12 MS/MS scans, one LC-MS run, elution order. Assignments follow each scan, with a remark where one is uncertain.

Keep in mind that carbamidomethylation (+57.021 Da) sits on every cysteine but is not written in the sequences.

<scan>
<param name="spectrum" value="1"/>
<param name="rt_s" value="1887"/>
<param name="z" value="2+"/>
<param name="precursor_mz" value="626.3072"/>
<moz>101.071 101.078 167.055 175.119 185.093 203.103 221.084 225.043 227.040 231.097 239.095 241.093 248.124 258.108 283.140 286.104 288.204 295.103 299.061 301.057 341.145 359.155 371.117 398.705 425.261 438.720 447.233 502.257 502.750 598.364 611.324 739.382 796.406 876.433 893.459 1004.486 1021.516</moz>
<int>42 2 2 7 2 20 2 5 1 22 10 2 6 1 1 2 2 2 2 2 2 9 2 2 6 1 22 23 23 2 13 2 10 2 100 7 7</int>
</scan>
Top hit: TEQPGQGEHLR - 99%
Peak labels:
* 101.071 = Q immonium
* 175.119 = y1
* 203.103 = a2
* 231.097 = b2
* 258.108 = int. EQ
* 283.140 = int. QPG
* 288.204 = y2
* 341.145 = b3-H2O
* 359.155 = b3
* 398.705 = y7++
* 425.261 = y3
* 438.720 = y8-NH3++
* 447.233 = y8++
* 502.257 = y9-H2O++
* 502.750 = y9-NH3++
* 611.324 = y5
* 739.382 = y6
* 796.406 = y7
* 876.433 = y8-NH3
* 893.459 = y8
* 1004.486 = y9-NH3
* 1021.516 = y9

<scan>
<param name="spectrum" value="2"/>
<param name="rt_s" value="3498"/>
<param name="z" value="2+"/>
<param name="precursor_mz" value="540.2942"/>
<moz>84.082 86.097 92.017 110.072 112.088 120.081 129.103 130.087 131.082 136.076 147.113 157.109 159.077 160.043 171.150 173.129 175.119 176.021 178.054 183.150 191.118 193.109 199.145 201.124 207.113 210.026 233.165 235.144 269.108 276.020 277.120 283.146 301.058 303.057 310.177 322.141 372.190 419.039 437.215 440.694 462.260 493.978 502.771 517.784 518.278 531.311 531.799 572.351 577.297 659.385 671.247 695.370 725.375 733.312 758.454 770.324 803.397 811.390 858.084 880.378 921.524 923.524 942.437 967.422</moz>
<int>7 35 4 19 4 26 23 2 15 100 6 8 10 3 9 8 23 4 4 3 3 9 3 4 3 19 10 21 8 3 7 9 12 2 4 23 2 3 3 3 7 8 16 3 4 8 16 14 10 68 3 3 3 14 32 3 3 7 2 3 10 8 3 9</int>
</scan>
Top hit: SAYVSGQVIR - 98%
Peak labels:
* 86.097 = L/I immonium
* 112.088 = R-NH3 immonium
* 131.082 = a2
* 136.076 = Y immonium
* 157.109 = y1-H2O
* 159.077 = b2
* 175.119 = y1
* 322.141 = b3
* 372.190 = int. VSGQ
* 572.351 = y5
* 659.385 = y6
* 758.454 = y7
* 921.524 = y8

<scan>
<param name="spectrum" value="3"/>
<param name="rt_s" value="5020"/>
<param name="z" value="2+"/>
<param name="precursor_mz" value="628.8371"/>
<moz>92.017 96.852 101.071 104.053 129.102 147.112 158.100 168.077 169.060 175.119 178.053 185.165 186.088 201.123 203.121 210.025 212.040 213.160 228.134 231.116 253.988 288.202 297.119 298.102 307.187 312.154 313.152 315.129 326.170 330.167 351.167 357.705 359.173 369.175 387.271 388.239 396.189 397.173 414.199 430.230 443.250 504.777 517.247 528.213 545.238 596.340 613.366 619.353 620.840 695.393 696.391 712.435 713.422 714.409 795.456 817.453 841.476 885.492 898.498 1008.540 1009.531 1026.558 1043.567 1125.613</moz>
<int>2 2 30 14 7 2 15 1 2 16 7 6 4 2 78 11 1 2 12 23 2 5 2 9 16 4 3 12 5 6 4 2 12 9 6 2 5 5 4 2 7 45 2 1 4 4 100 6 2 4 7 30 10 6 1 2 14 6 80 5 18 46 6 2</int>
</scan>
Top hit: MVQGEVPEVLR - 99%
Peak labels:
* 101.071 = Q immonium
* 104.053 = M immonium
* 175.119 = y1
* 185.165 = int. VL-CO
* 186.088 = int. QG
* 203.121 = a2
* 213.160 = int. VL
* 228.134 = int. VQ
* 231.116 = b2
* 288.202 = y2
* 297.119 = int. QGE-H2O
* 307.187 = y5++
* 315.129 = int. QGE
* 326.170 = int. EVP
* 359.173 = b3
* 387.271 = y3
* 414.199 = int. VQGE
* 504.777 = y9-H2O++
* 517.247 = a5
* 528.213 = b5-NH3
* 545.238 = b5
* 596.340 = y5-NH3
* 613.366 = y5
* 712.435 = y6
* 841.476 = y7
* 898.498 = y8
* 1008.540 = y9-H2O
* 1009.531 = y9-NH3
* 1026.558 = y9

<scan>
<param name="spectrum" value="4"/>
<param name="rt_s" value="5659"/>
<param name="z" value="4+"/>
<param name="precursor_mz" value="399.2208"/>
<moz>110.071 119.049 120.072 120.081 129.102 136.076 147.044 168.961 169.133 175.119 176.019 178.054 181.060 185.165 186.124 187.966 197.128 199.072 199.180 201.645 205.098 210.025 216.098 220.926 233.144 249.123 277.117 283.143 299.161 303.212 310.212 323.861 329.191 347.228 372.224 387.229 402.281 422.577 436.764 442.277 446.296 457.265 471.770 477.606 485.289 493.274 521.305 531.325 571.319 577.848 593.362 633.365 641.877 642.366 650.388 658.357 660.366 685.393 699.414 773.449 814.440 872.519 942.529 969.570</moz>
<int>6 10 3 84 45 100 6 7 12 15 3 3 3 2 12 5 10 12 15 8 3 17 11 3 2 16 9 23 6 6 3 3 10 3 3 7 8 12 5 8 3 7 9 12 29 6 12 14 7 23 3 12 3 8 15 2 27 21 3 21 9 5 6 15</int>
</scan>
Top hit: YFEGKPVIEEVKR - 99%
Peak labels:
* 120.081 = F immonium
* 136.076 = Y immonium
* 169.133 = int. PV-CO
* 175.119 = y1
* 186.124 = int. GK
* 197.128 = int. PV
* 201.645 = y3++
* 249.123 = int. FE-CO
* 277.117 = int. FE
* 283.143 = a2
* 303.212 = y2
* 310.212 = int. PVI
* 323.861 = y8+++
* 387.229 = y6++
* 402.281 = y3
* 436.764 = y7++
* 477.606 = y12+++
* 485.289 = y8++
* 531.325 = y4
* 577.848 = y10++
* 633.365 = y11-H2O++
* 642.366 = y11++
* 660.366 = y5
* 773.449 = y6
* 872.519 = y7
* 969.570 = y8
Looks chimeric with: IISQLVKDKELGPR (4+, m/z 399.74): y3 329.191, y4 442.277, y5 571.319, y6 699.414, y7 814.440, y8 942.529

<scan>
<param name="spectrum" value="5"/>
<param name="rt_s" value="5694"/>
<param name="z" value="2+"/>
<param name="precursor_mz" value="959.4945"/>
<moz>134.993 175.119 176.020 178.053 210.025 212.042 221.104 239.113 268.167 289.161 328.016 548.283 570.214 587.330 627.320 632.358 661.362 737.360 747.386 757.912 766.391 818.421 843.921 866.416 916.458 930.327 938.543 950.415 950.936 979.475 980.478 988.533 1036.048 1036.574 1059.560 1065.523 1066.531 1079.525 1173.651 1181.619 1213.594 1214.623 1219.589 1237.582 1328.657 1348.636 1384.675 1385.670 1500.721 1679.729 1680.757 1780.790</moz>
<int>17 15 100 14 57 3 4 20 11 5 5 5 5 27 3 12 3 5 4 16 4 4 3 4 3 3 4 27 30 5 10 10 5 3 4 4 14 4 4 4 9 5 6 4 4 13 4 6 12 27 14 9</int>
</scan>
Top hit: ANAVRDVLVNEYGVEGGR - 90%
Peak labels:
* 175.119 = y1
* 239.113 = b3-H2O
* 289.161 = y3
* 627.320 = b6
* 737.360 = y7
* 843.921 = b16++
* 866.416 = y8
* 938.543 = b9
* 1079.525 = y10
* 1181.619 = b11
* 1384.675 = b13-NH3
* 1385.670 = b13-NH3 iso1

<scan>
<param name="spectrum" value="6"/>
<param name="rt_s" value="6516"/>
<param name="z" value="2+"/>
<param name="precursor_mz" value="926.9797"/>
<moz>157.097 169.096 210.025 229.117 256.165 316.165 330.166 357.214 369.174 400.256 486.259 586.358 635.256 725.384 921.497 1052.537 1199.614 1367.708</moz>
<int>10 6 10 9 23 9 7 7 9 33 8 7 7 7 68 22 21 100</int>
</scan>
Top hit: GVVETPAFMPVGTYGTVK - 90%
Peak labels:
* 157.097 = b2
* 169.096 = int. PA
* 229.117 = int. VE
* 256.165 = b3
* 316.165 = int. PAF
* 330.166 = int. VET
* 486.259 = b5
* 725.384 = y7
* 921.497 = y9
* 1052.537 = y10
* 1199.614 = y11
* 1367.708 = y13

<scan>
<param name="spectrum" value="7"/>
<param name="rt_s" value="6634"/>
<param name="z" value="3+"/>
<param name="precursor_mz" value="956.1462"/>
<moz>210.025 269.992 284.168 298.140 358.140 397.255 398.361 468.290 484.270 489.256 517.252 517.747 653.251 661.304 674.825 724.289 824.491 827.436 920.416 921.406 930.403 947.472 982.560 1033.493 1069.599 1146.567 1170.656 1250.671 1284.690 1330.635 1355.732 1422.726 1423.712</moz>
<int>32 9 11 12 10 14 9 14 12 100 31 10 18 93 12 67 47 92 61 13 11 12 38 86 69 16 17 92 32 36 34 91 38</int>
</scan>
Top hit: DAEAHEAPVILDSYANTSSAGSVIALHK - 99%
Peak labels:
* 284.168 = y2
* 298.140 = int. EAP
* 397.255 = y3
* 468.290 = y4
* 517.252 = b10++
* 653.251 = b6
* 674.825 = b13++
* 724.289 = b7
* 824.491 = y8
* 920.416 = b9
* 982.560 = y10
* 1033.493 = b10
* 1069.599 = y11
* 1146.567 = b11
* 1170.656 = y12
* 1284.690 = y13
* 1330.635 = b13-H2O
* 1355.732 = y14
Looks chimeric with: AADLLVERLPGDGDWAGR (2+, m/z 955.99): y4 489.256, y6 661.304, y9 930.403, b12 1250.671, b14 1422.726

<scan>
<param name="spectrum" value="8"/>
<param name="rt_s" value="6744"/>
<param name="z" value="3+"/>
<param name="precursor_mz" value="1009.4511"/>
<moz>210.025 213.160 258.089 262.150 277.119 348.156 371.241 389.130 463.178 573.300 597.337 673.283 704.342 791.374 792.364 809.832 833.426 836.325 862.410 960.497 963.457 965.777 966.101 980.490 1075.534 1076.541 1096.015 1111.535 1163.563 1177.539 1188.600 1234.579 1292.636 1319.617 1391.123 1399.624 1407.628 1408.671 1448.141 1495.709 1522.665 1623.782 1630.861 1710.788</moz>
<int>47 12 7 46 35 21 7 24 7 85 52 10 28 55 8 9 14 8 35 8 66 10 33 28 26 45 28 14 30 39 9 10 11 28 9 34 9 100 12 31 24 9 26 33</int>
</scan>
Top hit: MPCGGGIYGGQTHSQSPEAMFTQVCGLR - 90%
Peak labels:
* 258.089 = int. PC
* 389.130 = b3
* 673.283 = b7
* 809.832 = b16++
* 833.426 = y7
* 963.457 = y8-NH3
* 980.490 = y8
* 1096.015 = y20++
* 1111.535 = y9
* 1177.539 = y21++
* 1319.617 = y25++
* 1391.123 = y26-NH3++
* 1399.624 = y26++
* 1408.671 = y12
* 1448.141 = y27++
* 1495.709 = y13
* 1623.782 = y14
* 1710.788 = y15
Looks chimeric with: FEAFDDESLTASMPVDSR (2+, m/z 1008.95): y2 262.150, b2 277.119, b3 348.156, y5 573.300, y6 704.342, y7 791.374, y8 862.410, y10 1076.541, y11 1163.563, y14 1522.665

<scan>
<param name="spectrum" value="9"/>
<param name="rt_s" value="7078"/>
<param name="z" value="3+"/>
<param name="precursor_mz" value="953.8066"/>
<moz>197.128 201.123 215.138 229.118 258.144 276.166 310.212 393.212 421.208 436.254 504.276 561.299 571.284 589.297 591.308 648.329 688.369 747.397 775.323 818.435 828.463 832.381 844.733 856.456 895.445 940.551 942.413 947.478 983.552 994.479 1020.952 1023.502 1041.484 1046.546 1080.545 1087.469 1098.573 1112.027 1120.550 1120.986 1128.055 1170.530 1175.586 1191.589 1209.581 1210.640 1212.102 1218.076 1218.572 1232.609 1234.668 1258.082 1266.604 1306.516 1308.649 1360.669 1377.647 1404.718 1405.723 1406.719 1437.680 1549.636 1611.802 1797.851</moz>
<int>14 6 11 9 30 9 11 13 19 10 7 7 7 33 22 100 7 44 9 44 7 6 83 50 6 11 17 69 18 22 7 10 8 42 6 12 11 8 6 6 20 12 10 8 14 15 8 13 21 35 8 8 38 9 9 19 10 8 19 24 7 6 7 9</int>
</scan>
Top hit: ITIPPDFGTEGNEFDKDGPNQLDLVK - 60%
Peak labels:
* 197.128 = b2-H2O
* 215.138 = b2
* 310.212 = b3-H2O
* 844.733 = y23+++
* 983.552 = y9
* 1098.573 = y10
* 1112.027 = y20++
* 1209.581 = y22-NH3++
* 1218.076 = y22++
* 1218.572 = y22++ iso1
* 1258.082 = y23-NH3++
* 1266.604 = y23++

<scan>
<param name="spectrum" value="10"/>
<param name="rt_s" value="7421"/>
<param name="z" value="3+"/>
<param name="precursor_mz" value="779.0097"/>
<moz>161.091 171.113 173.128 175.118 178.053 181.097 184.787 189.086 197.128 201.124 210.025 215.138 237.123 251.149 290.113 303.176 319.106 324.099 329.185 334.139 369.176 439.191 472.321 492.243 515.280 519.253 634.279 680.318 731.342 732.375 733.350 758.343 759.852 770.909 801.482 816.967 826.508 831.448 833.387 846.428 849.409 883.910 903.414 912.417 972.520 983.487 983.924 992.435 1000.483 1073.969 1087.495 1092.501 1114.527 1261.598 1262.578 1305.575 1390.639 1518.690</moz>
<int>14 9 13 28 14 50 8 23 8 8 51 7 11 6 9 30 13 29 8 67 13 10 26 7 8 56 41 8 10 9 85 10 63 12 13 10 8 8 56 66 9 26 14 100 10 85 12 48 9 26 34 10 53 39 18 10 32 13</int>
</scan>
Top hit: STYCGTFGAEFMHIVDSEQR - 99%
Peak labels:
* 161.091 = a2
* 175.118 = y1
* 189.086 = b2
* 251.149 = int. HI
* 303.176 = y2
* 319.106 = int. CGT
* 324.099 = int. YC
* 334.139 = b3-H2O
* 492.243 = y8++
* 519.253 = y4
* 634.279 = y5
* 731.342 = y12++
* 733.350 = y6
* 759.852 = y13++
* 833.387 = y14++
* 846.428 = y7
* 883.910 = y15++
* 903.414 = y16-H2O++
* 912.417 = y16++
* 983.487 = y8
* 983.924 = y17-NH3++
* 992.435 = y17++
* 1073.969 = y18++
* 1114.527 = y9
* 1261.598 = y10
* 1390.639 = y11
* 1518.690 = y13

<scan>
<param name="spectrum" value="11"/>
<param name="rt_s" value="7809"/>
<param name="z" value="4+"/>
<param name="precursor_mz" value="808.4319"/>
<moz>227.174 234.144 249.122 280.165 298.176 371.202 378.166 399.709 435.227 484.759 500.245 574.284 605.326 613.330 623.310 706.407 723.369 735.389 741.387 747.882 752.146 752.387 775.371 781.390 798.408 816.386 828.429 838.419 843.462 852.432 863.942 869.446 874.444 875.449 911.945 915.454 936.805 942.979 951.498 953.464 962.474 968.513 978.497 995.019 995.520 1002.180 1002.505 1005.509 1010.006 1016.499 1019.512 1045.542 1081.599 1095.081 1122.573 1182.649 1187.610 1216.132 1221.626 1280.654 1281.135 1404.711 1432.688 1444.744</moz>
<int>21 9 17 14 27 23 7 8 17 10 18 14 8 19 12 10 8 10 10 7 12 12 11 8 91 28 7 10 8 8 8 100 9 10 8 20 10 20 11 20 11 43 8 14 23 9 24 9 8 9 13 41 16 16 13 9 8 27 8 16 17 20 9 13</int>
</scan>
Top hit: LLPVTFEGGQVTSTDLKDFTLVAGQLEHSK - 99%
Peak labels:
* 227.174 = b2
* 234.144 = y2
* 249.122 = int. TF
* 280.165 = int. PVT-H2O
* 298.176 = int. PVT
* 371.202 = y3
* 378.166 = int. TFE
* 399.709 = y7++
* 435.227 = y8++
* 484.759 = y9++
* 500.245 = y4
* 574.284 = int. PVTFE
* 613.330 = y5
* 723.369 = y6-H2O
* 741.387 = y6
* 781.390 = y7-NH3
* 798.408 = y7
* 843.462 = y15++
* 852.432 = y8-NH3
* 869.446 = y8
* 936.805 = y26+++
* 942.979 = b18-NH3++
* 951.498 = b18++
* 968.513 = y9
* 995.019 = y18++
* 995.520 = y18++ iso1
* 1002.180 = y28+++
* 1045.542 = y19++
* 1081.599 = y10
* 1095.081 = y20++
* 1182.649 = y11
* 1187.610 = y22++
* 1216.132 = y23++
* 1280.654 = y24++
* 1404.711 = y26++
* 1444.744 = y13

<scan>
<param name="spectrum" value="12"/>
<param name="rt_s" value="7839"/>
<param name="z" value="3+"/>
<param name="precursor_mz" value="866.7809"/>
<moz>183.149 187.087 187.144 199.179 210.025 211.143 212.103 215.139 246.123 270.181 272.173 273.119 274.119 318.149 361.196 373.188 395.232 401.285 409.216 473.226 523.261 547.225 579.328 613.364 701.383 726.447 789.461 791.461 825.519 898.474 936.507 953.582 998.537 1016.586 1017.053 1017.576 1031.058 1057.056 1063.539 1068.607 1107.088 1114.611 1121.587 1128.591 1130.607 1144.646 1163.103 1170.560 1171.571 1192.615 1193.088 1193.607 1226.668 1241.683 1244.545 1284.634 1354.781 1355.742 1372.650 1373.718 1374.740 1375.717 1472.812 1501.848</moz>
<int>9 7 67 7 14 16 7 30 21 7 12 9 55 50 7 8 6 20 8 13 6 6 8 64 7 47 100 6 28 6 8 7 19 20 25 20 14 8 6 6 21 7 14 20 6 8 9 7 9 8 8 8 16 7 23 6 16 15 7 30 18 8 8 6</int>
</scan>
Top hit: TLEEMVTANHVFSADQVLPDLLR - 99%
Peak labels:
* 187.144 = a2
* 215.139 = b2
* 401.285 = y3
* 473.226 = b4
* 613.364 = y5
* 726.447 = y6
* 825.519 = y7
* 953.582 = y8
* 1063.539 = y19++
* 1068.607 = y9
* 1192.615 = y21++
* 1226.668 = y11
* 1355.742 = y12-H2O
* 1372.650 = b12
* 1373.718 = y12
* 1472.812 = y13

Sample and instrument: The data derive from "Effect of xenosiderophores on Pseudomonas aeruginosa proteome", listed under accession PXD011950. The specimen is from Pseudomonas aeruginosa PAO1. Sample details: strain: PAO1; material: cell lysate; medium: iron-starvation medium. The proteins underwent trypsin digestion. These spectra were measured on Q Exactive.